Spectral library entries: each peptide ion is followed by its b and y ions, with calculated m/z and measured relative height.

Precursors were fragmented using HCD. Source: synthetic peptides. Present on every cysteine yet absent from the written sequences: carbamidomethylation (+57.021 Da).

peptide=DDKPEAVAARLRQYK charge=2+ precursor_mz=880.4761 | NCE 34
> mz:147.113 int:10 [y1]
> mz:231.061 int:3 [b2]
> mz:310.176 int:5 [y2]
> mz:359.156 int:4 [b3]
> mz:438.235 int:2 [y3]
> mz:456.209 int:3 [b4]
> mz:552.835 int:2 [y9 2+]
> mz:585.251 int:2 [b5]
> mz:588.354 int:16 [y10 2+]
> mz:594.336 int:4 [y4]
> mz:656.289 int:2 [b6]
> mz:661.862 int:3 [b12 2+]
> mz:701.402 int:100 [y12 2+]
> mz:707.420 int:6 [y5]
> mz:765.449 int:90 [y13 2+]
> mz:822.963 int:25 [y14 2+]

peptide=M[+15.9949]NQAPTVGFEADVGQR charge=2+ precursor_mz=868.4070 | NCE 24
> mz:175.119 int:2 [y1]
> mz:262.086 int:20 [b2]
> mz:360.199 int:11 [y3]
> mz:390.144 int:42 [b3]
> mz:459.267 int:10 [y4]
> mz:461.181 int:78 [b4]
> mz:574.294 int:4 [y5]
> mz:638.320 int:10 [y12 2+]
> mz:645.331 int:6 [y6]
> mz:659.282 int:3 [b6]
> mz:673.839 int:5 [y13 2+]
> mz:737.868 int:3 [y14 2+]
> mz:758.350 int:14 [b7]
> mz:774.374 int:8 [y7]
> mz:815.372 int:2 [b8]
> mz:921.442 int:5 [y8]
> mz:962.440 int:2 [b9]
> mz:978.464 int:48 [y9]
> mz:1077.532 int:7 [y10]
> mz:1091.483 int:1 [b10]
> mz:1178.580 int:3 [y11]
> mz:1275.633 int:100 [y12]
> mz:1277.547 int:1 [b12]
> mz:1346.670 int:21 [y13]
> mz:1376.615 int:1 [b13]
> mz:1474.729 int:3 [y14]

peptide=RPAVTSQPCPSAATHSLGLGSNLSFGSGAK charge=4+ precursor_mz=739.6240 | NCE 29
> mz:147.113 int:2 [y1]
> mz:263.161 int:2 [b5 2+]
> mz:275.171 int:1 [y3]
> mz:362.203 int:3 [y4]
> mz:370.706 int:4 [b7 2+]
> mz:419.225 int:4 [y5]
> mz:424.267 int:5 [b4]
> mz:499.248 int:2 [b9 2+]
> mz:525.314 int:5 [b5]
> mz:566.293 int:4 [y6]
> mz:612.346 int:6 [b6]
> mz:653.325 int:12 [y7]
> mz:653.669 int:2 [y21 3+]
> mz:739.364 int:79 [y23 3+]
> mz:740.405 int:100 [b7]
> mz:766.409 int:4 [y8]
> mz:768.390 int:2 [b23 3+]
> mz:816.921 int:3 [y17 2+]
> mz:852.439 int:2 [y18 2+]
> mz:880.452 int:3 [y9]
> mz:881.439 int:3 [b17 2+]
> mz:894.442 int:1 [b27 3+]
> mz:901.445 int:2 [y28 3+]
> mz:909.949 int:2 [b18 2+]
> mz:913.449 int:2 [b28 3+]
> mz:931.474 int:3 [y20 2+]
> mz:966.491 int:3 [b19 2+]
> mz:967.484 int:3 [y10]
> mz:980.000 int:48 [y21 2+]
> mz:997.488 int:6 [b9]
> mz:1024.506 int:7 [y11]
> mz:1038.518 int:2 [b21 2+]
> mz:1060.016 int:2 [y22 2+]
> mz:1095.540 int:2 [b22 2+]
> mz:1108.542 int:13 [y23 2+]
> mz:1194.611 int:5 [y13]
> mz:1195.598 int:3 [b24 2+]
> mz:1307.695 int:2 [y14]
> mz:1394.727 int:1 [y15]

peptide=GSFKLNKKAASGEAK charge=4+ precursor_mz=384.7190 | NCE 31
> mz:145.061 int:40 [b2]
> mz:147.113 int:89 [y1]
> mz:218.150 int:100 [y2]
> mz:347.193 int:9 [y3]
> mz:381.211 int:15 [y8 2+]
> mz:404.214 int:41 [y4]
> mz:415.582 int:35 [y12 3+]
> mz:445.259 int:14 [y9 2+]
> mz:464.605 int:40 [y13 3+]
> mz:487.793 int:7 [b9 2+]
> mz:491.246 int:45 [y5]
> mz:502.280 int:22 [y10 2+]
> mz:523.311 int:17 [b10 2+]
> mz:558.822 int:56 [y11 2+]
> mz:562.283 int:44 [y6]
> mz:595.338 int:13 [b12 2+]
> mz:622.870 int:48 [y12 2+]
> mz:633.320 int:73 [y7]
> mz:647.351 int:8 [b6]
> mz:659.859 int:10 [b13 2+]
> mz:761.415 int:27 [y8]

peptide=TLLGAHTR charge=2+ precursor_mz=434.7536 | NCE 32
> mz:175.119 int:23 [y1]
> mz:215.139 int:42 [b2]
> mz:271.146 int:10 [y5 2+]
> mz:276.167 int:4 [y2]
> mz:327.688 int:28 [y6 2+]
> mz:384.230 int:4 [y7 2+]
> mz:413.226 int:9 [y3]
> mz:484.263 int:9 [y4]
> mz:541.284 int:74 [y5]
> mz:654.368 int:100 [y6]

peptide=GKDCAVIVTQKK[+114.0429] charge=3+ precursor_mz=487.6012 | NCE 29
> mz:186.124 int:7 [b2]
> mz:261.156 int:10 [y1]
> mz:266.613 int:5 [b5 2+]
> mz:301.151 int:3 [b3]
> mz:309.682 int:8 [y4 2+]
> mz:316.147 int:8 [b6 2+]
> mz:359.216 int:6 [y5 2+]
> mz:372.689 int:4 [b7 2+]
> mz:389.251 int:33 [y2]
> mz:422.223 int:1 [b8 2+]
> mz:461.181 int:5 [b4]
> mz:472.747 int:2 [b9 2+]
> mz:517.309 int:15 [y3]
> mz:532.218 int:35 [b5]
> mz:618.357 int:95 [y4]
> mz:631.287 int:100 [b6]
> mz:702.387 int:5 [y11 2+]
> mz:717.425 int:51 [y5]
> mz:744.371 int:67 [b7]
> mz:830.509 int:13 [y6]
> mz:843.439 int:7 [b8]
> mz:929.578 int:1 [y7]

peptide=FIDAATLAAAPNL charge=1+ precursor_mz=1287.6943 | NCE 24
> mz:343.198 int:17 [y3]
> mz:376.187 int:1 [b3]
> mz:414.235 int:8 [y4]
> mz:447.224 int:2 [b4]
> mz:518.261 int:9 [b5]
> mz:556.309 int:8 [y6]
> mz:619.309 int:13 [b6]
> mz:669.393 int:6 [y7]
> mz:732.393 int:21 [b7]
> mz:770.441 int:5 [y8]
> mz:803.430 int:43 [b8]
> mz:874.467 int:85 [b9]
> mz:945.504 int:100 [b10]
> mz:1042.557 int:1 [b11]

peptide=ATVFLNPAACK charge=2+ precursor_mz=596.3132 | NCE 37
> mz:147.113 int:7 [y1]
> mz:173.092 int:20 [b2]
> mz:272.160 int:9 [b3]
> mz:273.639 int:3 [y5 2+]
> mz:307.143 int:37 [y2]
> mz:378.181 int:28 [y3]
> mz:419.229 int:3 [b4]
> mz:449.218 int:10 [y4]
> mz:546.270 int:100 [y5]
> mz:660.313 int:34 [y6]
> mz:773.397 int:23 [y7]
> mz:920.466 int:26 [y8]
> mz:1019.534 int:5 [y9]

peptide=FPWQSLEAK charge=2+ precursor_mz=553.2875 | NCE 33
> mz:147.113 int:26 [y1]
> mz:218.150 int:32 [y2]
> mz:245.128 int:14 [b2]
> mz:347.193 int:5 [y3]
> mz:479.753 int:100 [y8 2+]
> mz:547.309 int:25 [y5]
> mz:559.266 int:3 [b4]
> mz:646.298 int:2 [b5]
> mz:675.367 int:40 [y6]
> mz:759.382 int:2 [b6]
> mz:861.446 int:72 [y7]
> mz:958.499 int:17 [y8]